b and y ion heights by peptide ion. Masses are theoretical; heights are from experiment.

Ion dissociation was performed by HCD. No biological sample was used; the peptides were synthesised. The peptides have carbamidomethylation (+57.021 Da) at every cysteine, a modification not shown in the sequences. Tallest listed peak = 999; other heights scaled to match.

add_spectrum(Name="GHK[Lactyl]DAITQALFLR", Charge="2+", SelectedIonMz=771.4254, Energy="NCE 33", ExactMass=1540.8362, peakList={
    1347.763: (913, "y11+"),
    1254.648: (26, "b11+"),
    1147.647: (883, "y10+"),
    1107.579: (41, "b10+"),
    1032.620: (460, "y9+"),
    994.495: (38, "b9+"),
    961.583: (300, "y8+"),
    848.499: (504, "y7+"),
    747.451: (115, "y6+"),
    742.915: (99, "y12++"),
    694.352: (106, "b6+"),
    619.393: (92, "y5+"),
    581.268: (194, "b5+"),
    548.355: (61, "y4+"),
    510.231: (175, "b4+"),
    435.271: (98, "y3+"),
    395.204: (314, "b3+"),
    288.203: (90, "y2+"),
    195.088: (999, "b2+"),
    175.119: (222, "y1+")
})

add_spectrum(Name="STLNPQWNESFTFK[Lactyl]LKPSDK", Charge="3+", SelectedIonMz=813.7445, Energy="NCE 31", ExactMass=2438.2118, peakList={
    1798.901: (98, "y14+"),
    1612.822: (15, "y13+"),
    1498.779: (11, "y12+"),
    1369.736: (162, "y11+"),
    1282.704: (135, "y10+"),
    1176.597: (10, "y19++"),
    1147.060: (42, "b19++"),
    1135.636: (235, "y9+"),
    1126.073: (35, "y18++"),
    1089.547: (18, "b18++"),
    1069.531: (98, "y17++"),
    1034.588: (75, "y8+"),
    1012.510: (686, "y16++"),
    997.505: (25, "b16++"),
    963.983: (64, "y15++"),
    899.954: (211, "y14++"),
    887.520: (121, "y7+"),
    827.405: (16, "b7+"),
    806.914: (54, "y13++"),
    749.893: (32, "y12++"),
    687.404: (132, "y6+"),
    685.372: (111, "y11++"),
    641.325: (74, "b6+"),
    574.320: (243, "y5+"),
    568.322: (73, "y9++"),
    517.798: (47, "y8++"),
    513.267: (61, "b5+"),
    446.225: (999, "y4+"),
    444.263: (12, "y7++"),
    416.214: (251, "b4+"),
    349.172: (53, "y3+"),
    302.171: (86, "b3+"),
    262.140: (136, "y2+"),
    189.087: (464, "b2+"),
    147.113: (283, "y1+")
})

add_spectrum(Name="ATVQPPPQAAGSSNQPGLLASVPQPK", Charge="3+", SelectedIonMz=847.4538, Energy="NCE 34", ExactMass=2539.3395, peakList={
    1434.697: (75, "b15+"),
    1106.657: (750, "y11+"),
    1105.564: (27, "b12+"),
    1071.071: (111, "y22++"),
    1022.545: (87, "y21++"),
    1009.604: (111, "y10+"),
    974.018: (24, "y20++"),
    961.510: (59, "b10+"),
    952.583: (67, "y9+"),
    890.473: (65, "b9+"),
    839.499: (315, "y8+"),
    726.414: (416, "y7+"),
    655.377: (238, "y6+"),
    594.325: (39, "b6+"),
    568.345: (108, "y5+"),
    553.832: (99, "y11++"),
    497.272: (75, "b5+"),
    469.277: (999, "y4+"),
    400.219: (189, "b4+"),
    372.224: (46, "y3+"),
    272.160: (103, "b3+"),
    244.166: (698, "y2+"),
    235.142: (23, "y4++"),
    173.092: (159, "b2+"),
    147.113: (278, "y1+")
})

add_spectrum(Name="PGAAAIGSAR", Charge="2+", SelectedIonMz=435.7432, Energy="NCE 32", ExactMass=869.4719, peakList={
    773.426: (999, "y9+"),
    716.405: (510, "y8+"),
    645.368: (462, "y7+"),
    574.331: (681, "y6+"),
    538.298: (10, "b7+"),
    503.294: (583, "y5+"),
    481.277: (43, "b6+"),
    390.210: (473, "y4+"),
    368.193: (312, "b5+"),
    333.188: (65, "y3+"),
    323.188: (23, "y7++"),
    297.156: (374, "b4+"),
    246.156: (47, "y2+"),
    226.119: (693, "b3+"),
    175.119: (488, "y1+"),
    155.081: (793, "b2+")
})

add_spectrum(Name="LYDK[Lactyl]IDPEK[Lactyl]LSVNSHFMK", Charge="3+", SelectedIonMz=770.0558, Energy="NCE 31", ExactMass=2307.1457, peakList={
    1603.778: (49, "y13+"),
    1488.752: (177, "y12+"),
    1391.699: (10, "y11+"),
    1262.656: (209, "y10+"),
    1246.620: (58, "b9+"),
    1062.540: (273, "y9+"),
    1016.506: (210, "y16++"),
    949.456: (578, "y8+"),
    862.424: (291, "y7+"),
    858.935: (38, "y14++"),
    820.409: (159, "b6+"),
    802.393: (177, "y13++"),
    763.356: (253, "y6+"),
    744.879: (222, "y12++"),
    723.872: (34, "b11++"),
    705.382: (394, "b5+"),
    649.313: (88, "y5+"),
    592.298: (300, "b4+"),
    562.281: (116, "y4+"),
    531.774: (10, "y9++"),
    475.232: (143, "y8++"),
    459.234: (195, "b7++"),
    425.222: (306, "y3+"),
    410.708: (23, "b6++"),
    392.182: (247, "b3+"),
    278.153: (96, "y2+"),
    277.155: (260, "b2+"),
    147.113: (999, "y1+")
})

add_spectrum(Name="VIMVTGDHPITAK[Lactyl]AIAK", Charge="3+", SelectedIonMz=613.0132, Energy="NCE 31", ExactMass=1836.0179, peakList={
    1394.764: (21, "y13+"),
    1293.716: (22, "y12+"),
    1236.695: (3, "y11+"),
    1164.608: (23, "b11+"),
    1121.668: (52, "y10+"),
    984.609: (482, "y9+"),
    887.556: (26, "y8+"),
    869.482: (127, "y16++"),
    853.424: (10, "b8+"),
    812.940: (916, "y15++"),
    774.472: (64, "y7+"),
    747.420: (417, "y14++"),
    718.384: (5, "b13++"),
    697.886: (586, "y13++"),
    673.424: (37, "y6+"),
    647.362: (111, "y12++"),
    618.851: (18, "y11++"),
    602.387: (46, "y5+"),
    601.338: (9, "b6+"),
    582.808: (28, "b11++"),
    561.338: (127, "y10++"),
    544.316: (11, "b5+"),
    492.808: (41, "y9++"),
    443.269: (56, "b4+"),
    402.271: (86, "y4+"),
    344.200: (175, "b3+"),
    331.234: (104, "y3+"),
    218.150: (379, "y2+"),
    213.160: (999, "b2+"),
    147.113: (302, "y1+")
})